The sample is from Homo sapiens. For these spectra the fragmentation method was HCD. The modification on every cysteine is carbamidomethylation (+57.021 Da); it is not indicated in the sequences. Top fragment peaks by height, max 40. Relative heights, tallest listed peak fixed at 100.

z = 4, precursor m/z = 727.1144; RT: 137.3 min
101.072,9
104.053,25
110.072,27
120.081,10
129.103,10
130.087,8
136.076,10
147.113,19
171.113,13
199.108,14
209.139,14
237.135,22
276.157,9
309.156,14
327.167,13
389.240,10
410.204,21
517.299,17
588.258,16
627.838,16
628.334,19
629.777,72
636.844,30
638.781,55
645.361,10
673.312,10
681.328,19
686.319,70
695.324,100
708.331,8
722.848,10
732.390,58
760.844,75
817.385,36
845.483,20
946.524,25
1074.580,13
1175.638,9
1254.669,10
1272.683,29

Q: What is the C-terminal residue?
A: K, that is, lysine.

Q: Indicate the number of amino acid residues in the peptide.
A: The peptide has 28 residues.

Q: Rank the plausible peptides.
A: HVEDAGVHSGDATLMLPTQTISQGAIEK, 99%

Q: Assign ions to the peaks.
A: imm. Q (101.07); imm. M (104.05); imm. H (110.07); y1-H2O+ (129.10); y1-NH3+ (130.09); y1+ (147.11); internal-PT-CO (171.11); internal-PT (199.11); a2+ (209.14); b2+ (237.14); y2+ (276.16); internal-PTQ-H2O (309.16); internal-PTQ (327.17); y3+ (389.24); y5+ (517.30); b12++ (588.26); y12-H2O++ (627.84); y6-NH3+ (628.33); b13-H2O++ (629.78); y12++ (636.84); b13++ (638.78); y6+ (645.36); b14-H2O++ (686.32); b14++ (695.32); b7+ (708.33); y7+ (732.39); b15++ (760.84); b16++ (817.39); y9+ (946.52); y10+ (1074.58); y11+ (1175.64); y12-H2O+ (1254.67); y12+ (1272.68)

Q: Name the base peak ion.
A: The ion observed at m/z 695.324 is b14++. It represents the first 14 residues (HVEDAGVHSGDATL), charge 2+.

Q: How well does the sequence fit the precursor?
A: Computed m/z 727.1145, giving -0.1 ppm error.

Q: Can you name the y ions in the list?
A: y1, y2, y3, y5, y6, y7, y9, y10, y11 and y12.

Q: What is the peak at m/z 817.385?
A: The peak at m/z 817.385 is b16++: the first 16 residues (HVEDAGVHSGDATLML), charge 2+.